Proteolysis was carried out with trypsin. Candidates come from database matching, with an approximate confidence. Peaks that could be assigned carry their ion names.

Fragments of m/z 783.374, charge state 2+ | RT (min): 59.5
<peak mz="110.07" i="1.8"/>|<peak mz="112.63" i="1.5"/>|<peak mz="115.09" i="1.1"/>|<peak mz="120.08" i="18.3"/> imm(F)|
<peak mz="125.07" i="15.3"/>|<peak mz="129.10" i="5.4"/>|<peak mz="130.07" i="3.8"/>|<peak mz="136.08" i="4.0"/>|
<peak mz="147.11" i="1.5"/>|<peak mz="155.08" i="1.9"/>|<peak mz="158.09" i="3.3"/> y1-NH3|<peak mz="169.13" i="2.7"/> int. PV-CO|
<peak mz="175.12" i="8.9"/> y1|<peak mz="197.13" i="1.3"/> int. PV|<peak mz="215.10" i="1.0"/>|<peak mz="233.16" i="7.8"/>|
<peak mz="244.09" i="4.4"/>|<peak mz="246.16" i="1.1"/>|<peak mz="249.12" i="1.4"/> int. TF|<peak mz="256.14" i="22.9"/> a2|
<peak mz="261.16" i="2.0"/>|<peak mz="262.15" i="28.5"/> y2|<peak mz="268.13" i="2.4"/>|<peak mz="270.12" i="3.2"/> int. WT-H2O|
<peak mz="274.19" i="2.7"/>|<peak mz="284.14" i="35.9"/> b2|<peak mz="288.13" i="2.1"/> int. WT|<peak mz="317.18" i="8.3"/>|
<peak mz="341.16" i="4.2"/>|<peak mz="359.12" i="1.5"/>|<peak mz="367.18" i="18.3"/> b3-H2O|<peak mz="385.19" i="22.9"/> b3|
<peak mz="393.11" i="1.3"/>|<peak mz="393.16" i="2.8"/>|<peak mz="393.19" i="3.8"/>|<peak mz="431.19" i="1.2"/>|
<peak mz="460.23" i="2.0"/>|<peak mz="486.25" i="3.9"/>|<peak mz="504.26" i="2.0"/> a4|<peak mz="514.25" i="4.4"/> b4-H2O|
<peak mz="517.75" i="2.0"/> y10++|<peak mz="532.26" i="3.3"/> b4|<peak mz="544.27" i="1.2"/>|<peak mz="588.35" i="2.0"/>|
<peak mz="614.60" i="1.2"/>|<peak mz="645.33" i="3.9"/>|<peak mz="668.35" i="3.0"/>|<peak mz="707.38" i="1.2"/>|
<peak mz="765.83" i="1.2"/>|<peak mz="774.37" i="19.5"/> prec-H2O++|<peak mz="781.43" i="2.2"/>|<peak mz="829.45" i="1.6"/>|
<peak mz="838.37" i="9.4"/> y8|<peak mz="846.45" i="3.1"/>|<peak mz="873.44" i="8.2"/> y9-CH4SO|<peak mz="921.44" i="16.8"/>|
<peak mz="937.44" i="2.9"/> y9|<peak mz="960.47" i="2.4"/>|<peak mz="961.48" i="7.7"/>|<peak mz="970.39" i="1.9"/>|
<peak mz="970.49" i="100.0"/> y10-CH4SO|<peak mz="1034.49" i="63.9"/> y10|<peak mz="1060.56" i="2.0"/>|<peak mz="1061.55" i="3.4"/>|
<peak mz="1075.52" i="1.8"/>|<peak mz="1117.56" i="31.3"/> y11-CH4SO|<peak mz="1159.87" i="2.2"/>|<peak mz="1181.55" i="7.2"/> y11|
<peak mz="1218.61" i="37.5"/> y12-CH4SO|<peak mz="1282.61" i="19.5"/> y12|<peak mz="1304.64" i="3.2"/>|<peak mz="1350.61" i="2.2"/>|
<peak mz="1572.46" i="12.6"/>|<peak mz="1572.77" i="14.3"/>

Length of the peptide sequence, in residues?
Residues: 14.

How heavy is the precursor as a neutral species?
1564.733 Da, calculated as (m/z − 1.00728) × 2.

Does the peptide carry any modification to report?
Yes. To report: oxidation on M9.

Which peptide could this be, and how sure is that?
PWTFPVGSM[Oxidation]LGDSR
Est. probability: 99%
Also possible: none found

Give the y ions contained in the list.
y1, y2, y8, y9, y10, y11 and y12.

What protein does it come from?
Putative talin (G4V654), residues 2 to 15.

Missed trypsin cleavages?
Missed cleavages: none.